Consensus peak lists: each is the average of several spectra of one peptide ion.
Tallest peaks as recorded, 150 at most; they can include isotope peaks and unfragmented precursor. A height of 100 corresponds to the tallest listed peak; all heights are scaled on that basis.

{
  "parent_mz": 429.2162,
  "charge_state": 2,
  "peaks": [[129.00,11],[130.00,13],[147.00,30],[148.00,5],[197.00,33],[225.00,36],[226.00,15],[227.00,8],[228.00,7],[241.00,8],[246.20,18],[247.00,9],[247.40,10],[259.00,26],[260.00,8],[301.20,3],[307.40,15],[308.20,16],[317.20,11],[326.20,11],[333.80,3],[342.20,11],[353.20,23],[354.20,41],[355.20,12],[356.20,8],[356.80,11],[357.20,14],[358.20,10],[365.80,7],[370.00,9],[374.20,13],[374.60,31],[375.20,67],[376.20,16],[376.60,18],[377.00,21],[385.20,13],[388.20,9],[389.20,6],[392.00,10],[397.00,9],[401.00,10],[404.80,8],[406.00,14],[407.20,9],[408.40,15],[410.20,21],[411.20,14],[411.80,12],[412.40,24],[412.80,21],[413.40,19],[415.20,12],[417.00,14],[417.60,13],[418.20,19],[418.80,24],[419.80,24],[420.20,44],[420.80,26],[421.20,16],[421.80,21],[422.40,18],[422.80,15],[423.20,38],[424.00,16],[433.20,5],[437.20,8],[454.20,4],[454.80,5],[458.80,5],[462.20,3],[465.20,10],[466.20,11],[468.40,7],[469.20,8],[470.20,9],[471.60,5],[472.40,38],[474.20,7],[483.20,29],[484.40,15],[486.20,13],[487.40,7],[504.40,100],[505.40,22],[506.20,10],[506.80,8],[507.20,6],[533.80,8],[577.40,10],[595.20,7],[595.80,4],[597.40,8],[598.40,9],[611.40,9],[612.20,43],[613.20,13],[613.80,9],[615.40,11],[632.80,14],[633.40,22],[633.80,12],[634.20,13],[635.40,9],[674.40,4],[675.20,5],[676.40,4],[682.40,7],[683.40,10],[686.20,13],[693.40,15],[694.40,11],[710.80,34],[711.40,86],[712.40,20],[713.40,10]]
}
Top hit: Q[Gln->pyro-Glu]LEEEVK (confidence 99%)
Modifications: cyclisation to pyroglutamate on Q1
Intensity explained: 36%
Cleavages seen: 5 of 6
Marked peaks:
504.40 → y4+
711.40 → b6+
375.20 → y3+
420.20 → parent-H2O++
612.20 → b5+
354.20 → b3+
225.00 → b2+
197.00 → a2+
147.00 → y1+
483.20 → b4+
633.40 → y5+
505.40 → y4+ isotope
712.40 → b6+ isotope
246.20 → y2+
376.20 → y3+ isotope
613.20 → b5+ isotope
355.20 → b3+ isotope
326.20 → a3+
466.20 → b4-NH3+
465.20 → b4-H2O+
595.20 → b5-NH3+

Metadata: Organism(s): Danio rerio. Fragmented using CID. Expect fragment mass errors of up to 0.5 m/z.